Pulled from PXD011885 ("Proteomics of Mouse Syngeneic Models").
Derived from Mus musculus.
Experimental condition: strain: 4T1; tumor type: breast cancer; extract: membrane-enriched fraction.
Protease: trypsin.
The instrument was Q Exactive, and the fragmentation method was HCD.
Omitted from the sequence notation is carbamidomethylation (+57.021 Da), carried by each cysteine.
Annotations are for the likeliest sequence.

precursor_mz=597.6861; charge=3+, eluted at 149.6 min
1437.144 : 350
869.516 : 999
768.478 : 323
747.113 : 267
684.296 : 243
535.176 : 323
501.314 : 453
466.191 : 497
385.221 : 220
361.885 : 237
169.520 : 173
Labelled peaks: 501.314 y4 | 768.478 y7 +GPL | 869.516 y8 +T | 385.221 y3-NH3 | 466.191 b5-H2O
Candidates: {"(-17.03)-QLDSGLLLVTGPLVINR": 0.60}
Neutral mass: 1790.036 Da